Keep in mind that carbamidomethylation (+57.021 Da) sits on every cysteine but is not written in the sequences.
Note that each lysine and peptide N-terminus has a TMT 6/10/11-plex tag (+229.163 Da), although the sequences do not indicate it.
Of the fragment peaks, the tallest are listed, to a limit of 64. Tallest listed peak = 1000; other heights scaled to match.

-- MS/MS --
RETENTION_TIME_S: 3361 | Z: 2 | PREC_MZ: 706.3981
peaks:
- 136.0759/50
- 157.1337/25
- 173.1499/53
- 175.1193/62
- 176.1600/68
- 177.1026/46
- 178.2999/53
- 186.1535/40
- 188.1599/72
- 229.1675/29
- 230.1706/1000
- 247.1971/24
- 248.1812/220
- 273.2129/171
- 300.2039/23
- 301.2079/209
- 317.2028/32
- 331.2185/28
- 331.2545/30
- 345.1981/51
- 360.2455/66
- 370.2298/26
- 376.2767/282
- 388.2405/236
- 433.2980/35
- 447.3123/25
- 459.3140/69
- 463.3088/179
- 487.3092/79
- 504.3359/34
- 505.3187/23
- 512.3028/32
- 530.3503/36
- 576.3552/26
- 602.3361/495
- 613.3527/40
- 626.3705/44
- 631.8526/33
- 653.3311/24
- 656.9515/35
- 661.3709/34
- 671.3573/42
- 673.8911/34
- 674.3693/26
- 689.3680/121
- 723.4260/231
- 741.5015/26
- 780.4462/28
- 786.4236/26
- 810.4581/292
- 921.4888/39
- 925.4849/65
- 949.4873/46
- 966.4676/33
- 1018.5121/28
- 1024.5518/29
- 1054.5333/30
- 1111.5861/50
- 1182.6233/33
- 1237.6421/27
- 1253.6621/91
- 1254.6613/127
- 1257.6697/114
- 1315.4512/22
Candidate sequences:
1) ASVDSPYSK: 99%
Modifications: only the fixed ones; Chemical formula: C57[13C]8H104N12[15N]2O20; Error: +4.0 ppm; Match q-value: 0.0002; From protein: Catenin delta-2 (Ctnnd2, O35927); Position in protein: 507-515; Cleavage: one end was not made by the enzyme
Annotation: y1+ 376.2767; y2+ 463.3088; y3+ 626.3705; y4+ 723.4260; y5+ 810.4581; y6+ 925.4849; y7+ 1024.5518; y8+ 1111.5861; b1+ 301.2079; b2+ 388.2405; b3+ 487.3092; b4+ 602.3361; b5+ 689.3680; b6+ 786.4236; b7+ 949.4873; b2-H2O+ 370.2298; b5-H2O+ 671.3573; b8-H2O+ 1018.5121; a1+ 273.2129; a2+ 360.2455; a3+ 459.3140; a5+ 661.3709; a7+ 921.4888; imm Y 136.0759; cleaved tag 230.1706

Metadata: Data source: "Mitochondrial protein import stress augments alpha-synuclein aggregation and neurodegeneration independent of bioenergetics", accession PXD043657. Organism(s): Mus musculus. Peptides were generated by digestion with trypsin. These spectra were measured on Orbitrap Fusion Lumos.